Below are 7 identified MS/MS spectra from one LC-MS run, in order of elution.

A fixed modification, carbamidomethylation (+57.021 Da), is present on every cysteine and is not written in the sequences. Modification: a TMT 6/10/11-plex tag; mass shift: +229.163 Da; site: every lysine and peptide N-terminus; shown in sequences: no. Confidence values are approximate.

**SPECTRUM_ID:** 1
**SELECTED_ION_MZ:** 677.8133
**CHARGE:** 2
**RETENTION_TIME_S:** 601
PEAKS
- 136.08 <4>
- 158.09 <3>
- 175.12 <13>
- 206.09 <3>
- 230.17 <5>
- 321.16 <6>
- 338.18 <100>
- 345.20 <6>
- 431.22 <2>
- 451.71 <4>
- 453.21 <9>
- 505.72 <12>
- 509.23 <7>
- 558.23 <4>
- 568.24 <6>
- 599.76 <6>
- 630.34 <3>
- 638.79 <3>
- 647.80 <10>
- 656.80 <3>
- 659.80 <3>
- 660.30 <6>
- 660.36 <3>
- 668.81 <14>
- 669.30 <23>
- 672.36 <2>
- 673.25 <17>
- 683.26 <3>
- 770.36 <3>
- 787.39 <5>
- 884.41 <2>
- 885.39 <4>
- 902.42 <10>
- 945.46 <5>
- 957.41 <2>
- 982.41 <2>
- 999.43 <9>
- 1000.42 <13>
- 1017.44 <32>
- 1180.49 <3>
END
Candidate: DGNRDDDYR [near certain, 99%]
Intensity explained: 80%; Order not shown by the fragments: G2-R4
Peak labels:
338.18 y2
1017.44 b7
669.30 parent-NH3^2
668.81 parent-H2O^2
175.12 y1
1000.42 b7-NH3
505.72 y8^2
902.42 b6
999.43 b7-H2O
453.21 y3
509.23 b7^2
345.20 b1
321.16 y2-NH3
568.24 y4
787.39 b5
230.17 tag ion
136.08 immonium Y
885.39 b6-NH3
451.71 b6^2
158.09 y1-NH3
770.36 b5-NH3
683.26 y5
884.41 b6-H2O
672.36 b4

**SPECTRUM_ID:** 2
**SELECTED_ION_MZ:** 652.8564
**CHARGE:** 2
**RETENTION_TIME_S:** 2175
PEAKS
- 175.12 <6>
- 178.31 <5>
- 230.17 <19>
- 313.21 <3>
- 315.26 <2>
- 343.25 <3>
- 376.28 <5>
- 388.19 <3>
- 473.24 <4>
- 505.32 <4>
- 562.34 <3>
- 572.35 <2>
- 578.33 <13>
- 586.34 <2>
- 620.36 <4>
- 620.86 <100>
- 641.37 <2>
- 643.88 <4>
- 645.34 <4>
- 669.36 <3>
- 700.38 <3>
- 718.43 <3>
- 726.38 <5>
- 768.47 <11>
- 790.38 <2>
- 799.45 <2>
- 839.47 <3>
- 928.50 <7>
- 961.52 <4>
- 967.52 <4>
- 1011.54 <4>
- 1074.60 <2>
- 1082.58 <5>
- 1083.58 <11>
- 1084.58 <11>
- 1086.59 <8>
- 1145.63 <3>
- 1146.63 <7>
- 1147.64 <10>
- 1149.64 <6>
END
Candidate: M[+15.9949]CPVGLQVR [very likely, 90%]
Intensity explained: 54%; Order not shown by the fragments: P3-V4, L6-V8
Peak labels:
620.86 parent-CH4SO^2
230.17 tag ion
768.47 y7
928.50 y8
175.12 y1
726.38 b5-CH4SO
967.52 b7-CH4SO
473.24 b2-CH4SO
839.47 b6-CH4SO
669.36 b4-CH4SO
790.38 b5
572.35 y5
Likely co-fragmented peptide: LNENVEK (2+), giving y1 376.28, y2 505.32, b3 586.34, b4 700.38, y4 718.43, b5 799.45, y6 961.52

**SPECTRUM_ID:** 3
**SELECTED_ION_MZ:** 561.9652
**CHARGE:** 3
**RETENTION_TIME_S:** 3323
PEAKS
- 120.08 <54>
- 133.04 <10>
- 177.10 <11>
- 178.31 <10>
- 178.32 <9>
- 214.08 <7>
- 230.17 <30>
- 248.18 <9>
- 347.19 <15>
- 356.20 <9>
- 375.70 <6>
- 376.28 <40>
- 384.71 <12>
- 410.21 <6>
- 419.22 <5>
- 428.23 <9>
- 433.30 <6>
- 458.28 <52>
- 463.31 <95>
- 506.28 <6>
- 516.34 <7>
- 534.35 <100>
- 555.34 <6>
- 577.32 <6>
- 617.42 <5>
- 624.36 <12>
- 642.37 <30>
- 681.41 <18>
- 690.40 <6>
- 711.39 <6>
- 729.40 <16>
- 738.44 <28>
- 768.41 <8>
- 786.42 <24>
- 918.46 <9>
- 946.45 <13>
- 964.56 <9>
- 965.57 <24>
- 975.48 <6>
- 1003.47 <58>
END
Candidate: LDPSSGCGFASK [near certain, 99%]
Intensity explained: 78%; Order not shown by the fragments: L1-D2
Peak labels:
534.35 y3
463.31 y2
1003.47 b8
120.08 immonium F
458.28 b2
376.28 y1
230.17 tag ion
642.37 b4
738.44 y5
786.42 b6
681.41 y4
729.40 b5
946.45 b7
624.36 b4-H2O
133.04 immonium C(cam)
918.46 a7
768.41 b6-H2O
516.34 y3-H2O
555.34 b3
711.39 b5-H2O
975.48 a8

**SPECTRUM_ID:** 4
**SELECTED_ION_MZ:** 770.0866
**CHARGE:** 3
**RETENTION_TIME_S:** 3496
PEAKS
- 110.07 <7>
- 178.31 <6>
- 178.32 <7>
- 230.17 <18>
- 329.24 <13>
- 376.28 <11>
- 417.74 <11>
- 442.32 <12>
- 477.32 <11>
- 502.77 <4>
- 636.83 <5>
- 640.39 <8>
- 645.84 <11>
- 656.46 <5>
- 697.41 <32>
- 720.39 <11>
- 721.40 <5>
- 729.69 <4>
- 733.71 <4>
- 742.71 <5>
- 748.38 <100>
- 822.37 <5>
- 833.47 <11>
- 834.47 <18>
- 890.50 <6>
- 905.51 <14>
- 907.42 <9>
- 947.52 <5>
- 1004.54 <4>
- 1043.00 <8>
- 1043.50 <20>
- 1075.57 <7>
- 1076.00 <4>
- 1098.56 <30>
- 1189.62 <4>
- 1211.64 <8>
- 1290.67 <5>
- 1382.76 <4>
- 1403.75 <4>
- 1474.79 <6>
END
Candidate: QYQALGGGANTIAHGYTK [near certain, 99%]
Intensity explained: 42%; Order not shown by the fragments: Q1-A4
Peak labels:
697.41 y4
834.47 y5
230.17 tag ion
905.51 y6
833.47 b5
720.39 b4
417.74 y5^2
477.32 y2
376.28 y1
640.39 y3
110.07 immonium H
1075.57 b9
1474.79 b13
890.50 b6
1290.67 b11
947.52 b7
1189.62 b10
1403.75 b12
1004.54 b8

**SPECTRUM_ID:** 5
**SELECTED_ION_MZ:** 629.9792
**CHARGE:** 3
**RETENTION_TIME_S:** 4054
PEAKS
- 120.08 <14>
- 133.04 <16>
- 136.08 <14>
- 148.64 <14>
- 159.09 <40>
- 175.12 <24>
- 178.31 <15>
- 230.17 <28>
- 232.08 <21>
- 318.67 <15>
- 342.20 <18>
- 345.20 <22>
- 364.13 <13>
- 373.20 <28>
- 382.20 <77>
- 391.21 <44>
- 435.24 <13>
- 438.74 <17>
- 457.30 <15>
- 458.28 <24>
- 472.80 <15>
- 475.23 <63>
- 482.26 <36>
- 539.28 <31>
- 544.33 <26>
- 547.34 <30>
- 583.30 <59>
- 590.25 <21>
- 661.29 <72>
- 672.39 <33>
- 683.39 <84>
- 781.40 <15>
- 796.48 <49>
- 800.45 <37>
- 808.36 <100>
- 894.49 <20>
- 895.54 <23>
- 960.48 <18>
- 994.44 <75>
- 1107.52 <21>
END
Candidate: DHTPTLWFADNGER [near certain, 99%]
Intensity explained: 57%; Order not shown by the fragments: P4-T5, N11-E13
Peak labels:
808.36 y7
382.20 b5-H2O^2
994.44 y8
661.29 y6
475.23 y4
583.30 b3
391.21 b5^2
159.09 immonium W
482.26 b2
230.17 tag ion
175.12 y1
345.20 b1
590.25 y5
1107.52 y9
894.49 b6
438.74 b6-H2O^2
781.40 b5
120.08 immonium F

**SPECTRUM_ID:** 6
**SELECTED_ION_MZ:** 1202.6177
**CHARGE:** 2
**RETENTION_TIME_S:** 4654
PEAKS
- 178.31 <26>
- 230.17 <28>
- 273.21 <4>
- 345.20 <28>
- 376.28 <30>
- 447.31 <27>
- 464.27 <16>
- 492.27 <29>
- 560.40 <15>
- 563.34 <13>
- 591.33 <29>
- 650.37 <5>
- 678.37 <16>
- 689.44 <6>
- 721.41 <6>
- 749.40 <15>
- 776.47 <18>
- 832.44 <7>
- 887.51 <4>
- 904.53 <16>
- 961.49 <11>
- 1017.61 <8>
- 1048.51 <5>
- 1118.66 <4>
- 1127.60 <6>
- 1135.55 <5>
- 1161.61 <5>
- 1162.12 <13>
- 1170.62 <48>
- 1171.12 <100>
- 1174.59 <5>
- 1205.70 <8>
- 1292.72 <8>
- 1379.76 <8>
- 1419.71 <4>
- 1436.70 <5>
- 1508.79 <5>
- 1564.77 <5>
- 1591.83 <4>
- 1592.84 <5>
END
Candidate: DFVSAM[+15.9949]ESSSTIQSEIAK [near certain, 99%]
Intensity explained: 88%; Order not shown by the fragments: none
Peak labels:
1171.12 parent-CH4SO^2 isotope
1170.62 parent-CH4SO^2
376.28 y1
492.27 b2
591.33 b3
345.20 b1
230.17 tag ion
447.31 y2
776.47 y5
904.53 y6
678.37 b4
464.27 a2
749.40 b5
560.40 y3
563.34 a3
961.49 b7-CH4SO
1379.76 y11
1017.61 y7
1292.72 y10
1205.70 y9
832.44 b6-CH4SO
689.44 y4
721.41 a5
1508.79 y12
1564.77 b13-CH4SO
1048.51 b8-CH4SO
1135.55 b9-CH4SO
1592.84 y13-CH4SO isotope
650.37 a4
887.51 y6-NH3
1118.66 y8
1591.83 y13-CH4SO

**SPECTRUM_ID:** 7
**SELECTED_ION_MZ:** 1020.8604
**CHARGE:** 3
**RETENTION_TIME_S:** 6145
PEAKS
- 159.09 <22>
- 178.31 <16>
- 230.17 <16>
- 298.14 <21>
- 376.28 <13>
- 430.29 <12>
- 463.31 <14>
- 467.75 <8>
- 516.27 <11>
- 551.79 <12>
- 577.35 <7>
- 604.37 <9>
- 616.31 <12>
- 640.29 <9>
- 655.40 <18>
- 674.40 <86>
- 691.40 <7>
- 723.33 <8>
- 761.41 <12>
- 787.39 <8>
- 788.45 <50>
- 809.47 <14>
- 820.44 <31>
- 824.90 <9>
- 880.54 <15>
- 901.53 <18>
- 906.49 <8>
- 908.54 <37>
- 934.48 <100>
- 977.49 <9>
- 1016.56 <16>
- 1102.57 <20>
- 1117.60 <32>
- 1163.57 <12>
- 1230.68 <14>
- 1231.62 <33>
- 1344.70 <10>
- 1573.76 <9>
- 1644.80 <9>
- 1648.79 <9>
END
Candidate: LFNSENPAELNDAWLTDINPNSK [near certain, 99%]
Intensity explained: 72%; Order not shown by the fragments: L1-N3, P7-A8, N11-D12
Peak labels:
934.48 b6
674.40 y4
788.45 y5
1231.62 b9
1117.60 y8
820.44 b5
159.09 immonium W
298.14 int. PAE
1102.57 b8
901.53 y6
1016.56 y7
230.17 tag ion
463.31 y2
1230.68 y9
376.28 y1
1344.70 b10
1644.80 b13
640.29 int. PAELND
1573.76 b12
604.37 b3
906.49 y14-H2O^2
691.40 b4
577.35 y3

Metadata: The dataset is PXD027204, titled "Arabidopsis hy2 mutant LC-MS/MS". The sample is from Arabidopsis thaliana. Experimental condition: strain: Col-4; material: seedlings; genotype: wild type; medium: half-strength Murashige and Skoog, 1% sucrose, agar; fraction: 5. Digestion protease: trypsin. The spectra come from Orbitrap Fusion Lumos, and fragmentation was by HCD.